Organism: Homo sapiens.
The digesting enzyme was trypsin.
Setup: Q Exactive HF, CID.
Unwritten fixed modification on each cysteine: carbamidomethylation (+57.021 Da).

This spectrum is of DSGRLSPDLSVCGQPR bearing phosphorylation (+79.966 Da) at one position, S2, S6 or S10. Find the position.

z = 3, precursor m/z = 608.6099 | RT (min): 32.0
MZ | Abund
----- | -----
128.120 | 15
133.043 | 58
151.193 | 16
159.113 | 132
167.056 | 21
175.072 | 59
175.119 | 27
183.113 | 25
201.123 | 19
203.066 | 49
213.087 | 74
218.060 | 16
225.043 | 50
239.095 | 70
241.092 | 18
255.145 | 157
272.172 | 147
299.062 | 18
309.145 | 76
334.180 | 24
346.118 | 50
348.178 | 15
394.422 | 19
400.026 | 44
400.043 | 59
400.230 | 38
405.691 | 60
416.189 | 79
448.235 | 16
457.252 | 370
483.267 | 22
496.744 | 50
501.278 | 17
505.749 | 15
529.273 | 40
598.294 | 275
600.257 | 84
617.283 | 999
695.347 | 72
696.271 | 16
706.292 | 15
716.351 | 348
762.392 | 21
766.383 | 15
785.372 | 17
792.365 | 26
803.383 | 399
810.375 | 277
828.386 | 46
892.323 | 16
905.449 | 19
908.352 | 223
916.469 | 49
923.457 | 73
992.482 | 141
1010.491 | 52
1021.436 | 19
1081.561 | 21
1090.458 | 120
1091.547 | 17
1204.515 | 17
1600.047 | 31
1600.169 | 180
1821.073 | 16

Site: S6. Peptide: DSGRLS[+79.9663]PDLSVCGQPR. Fits S6, not S2: b2 at 203.066, b4 at 416.189 and b5 at 529.273. Looking at y7 at 803.383, b8 at 908.352 and y8 at 916.469, the match is with S6, not with S10.

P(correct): 0.99
Fragment annotation:
- 175.119: y1
- 272.172: y2
- 400.230: y3
- 457.252: y4
- 617.283: y5
- 309.145: y5++
- 716.351: y6
- 803.383: y7
- 916.469: y8
- 203.066: b2
- 416.189: b4
- 529.273: b5
- 696.271: b6
- 908.352: b8
- 1021.436: b9
- 255.145: y2-NH3
- 600.257: y5-NH3
- 785.372: y7-H2O
- 762.392: y14-H3PO4++
- 598.294: b6-H3PO4
- 695.347: b7-H3PO4
- 348.178: b7-H3PO4++
- 810.375: b8-H3PO4
- 405.691: b8-H3PO4++
- 923.457: b9-H3PO4
- 1010.491: b10-H3PO4
- 1090.458: b10-H2O
- 505.749: b10-H3PO4++
- 175.072: a2
- 501.278: a5
- 183.113: internal-LS-H2O
- 201.123: internal-LS
- 213.087: internal-PD
- 218.060: internal-CG
- 346.118: internal-CGQ
- 133.043: immonium C(cam)